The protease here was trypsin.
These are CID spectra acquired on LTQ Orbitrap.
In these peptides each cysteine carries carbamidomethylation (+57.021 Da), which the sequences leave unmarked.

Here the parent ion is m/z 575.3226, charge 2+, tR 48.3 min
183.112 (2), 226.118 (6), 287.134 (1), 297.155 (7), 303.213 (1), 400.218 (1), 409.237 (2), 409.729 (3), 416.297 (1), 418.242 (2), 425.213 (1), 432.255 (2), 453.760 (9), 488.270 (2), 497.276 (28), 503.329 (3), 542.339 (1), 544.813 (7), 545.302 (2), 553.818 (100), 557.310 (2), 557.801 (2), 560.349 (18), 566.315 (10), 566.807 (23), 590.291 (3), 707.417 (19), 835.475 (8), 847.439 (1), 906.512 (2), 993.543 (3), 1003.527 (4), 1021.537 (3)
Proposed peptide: (carb)-LSAQFGSLRK [probable, 85%] or other [unlikely, 15%]
Precursor mass error: +0.4 ppm; Share of listed intensity explained: 57%; Bonds covered: 9 of 9; Measured neutral mass: 1148.631 Da; Residues whose order the peaks leave open: none
Fragment assignments:
  226.118 b2-18
  287.134 internal SAQ
  297.155 b3-18
  303.213 y2
  409.237 y7-18^2
  409.729 y7-17^2
  416.297 y3
  418.242 y7^2
  425.213 b4-18
  453.760 y8^2
  488.270 y9-18^2
  497.276 y9^2
  503.329 y4
  542.339 y5-18
  560.349 y5
  566.315 parent-18^2
  566.807 parent-17^2
  590.291 b5
  707.417 y6
  835.475 y7
  906.512 y8
  993.543 y9
  1003.527 b9